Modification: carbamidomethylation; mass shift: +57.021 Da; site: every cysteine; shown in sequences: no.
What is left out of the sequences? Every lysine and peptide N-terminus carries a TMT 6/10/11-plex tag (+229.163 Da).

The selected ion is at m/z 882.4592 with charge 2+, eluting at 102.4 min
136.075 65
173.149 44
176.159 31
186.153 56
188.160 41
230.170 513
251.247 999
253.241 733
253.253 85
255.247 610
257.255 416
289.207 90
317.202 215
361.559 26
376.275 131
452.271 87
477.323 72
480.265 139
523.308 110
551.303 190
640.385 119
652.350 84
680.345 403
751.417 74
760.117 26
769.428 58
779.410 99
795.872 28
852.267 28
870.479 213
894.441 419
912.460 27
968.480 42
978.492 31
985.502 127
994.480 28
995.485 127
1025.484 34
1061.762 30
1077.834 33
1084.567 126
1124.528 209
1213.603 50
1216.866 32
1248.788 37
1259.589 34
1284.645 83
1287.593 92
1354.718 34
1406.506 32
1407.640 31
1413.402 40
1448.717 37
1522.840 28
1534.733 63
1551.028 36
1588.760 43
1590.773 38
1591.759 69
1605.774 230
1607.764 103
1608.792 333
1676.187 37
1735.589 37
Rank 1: SYAEVDTEYTK
Match confidence: confident, 99%
Mods: only the fixed ones; Calculated monoisotopic mass: 1762.9031 Da; Share of listed intensity explained: 47%; Cleavages seen: 10 of 10; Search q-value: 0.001; Protein: TNF ligand-like 1 (A0A0C5PIY0)
Ions assigned:
* 136.075 = imm(Y)
* 230.170 = cleaved tag
* 289.207 = a1
* 317.202 = b1
* 376.275 = y1
* 452.271 = a2
* 477.323 = y2
* 480.265 = b2
* 523.308 = a3
* 551.303 = b3
* 640.385 = y3
* 652.350 = a4
* 680.345 = b4
* 751.417 = y4-H2O
* 769.428 = y4
* 779.410 = b5
* 870.479 = y5
* 894.441 = b6
* 968.480 = y6-NH3
* 985.502 = y6
* 995.485 = b7
* 1084.567 = y7
* 1124.528 = b8
* 1213.603 = y8
* 1259.589 = a9
* 1284.645 = y9
* 1287.593 = b9

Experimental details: The sample originates from Mytilus galloprovincialis. Gill proteins extracted in urea/thiourea/CHAPS, pooled (4 gills), acetone-precipitated, reduced, alkylated, trypsin-digested, TMT6plex-labelled, high-pH reversed-phase fractionated (8 fractions); nanoLC-MS/MS on an LTQ Orbitrap Elite. The sample: run type: fraction series; material: gills; mixed conditions: control, solvent control (acetone) and TDCPP 10 µg/L at 7 and 28 days; extract: high pH reversed-phase peptide fraction; fraction: fraction 2. Proteins were proteolysed with trypsin. Data were collected on LTQ Orbitrap Elite.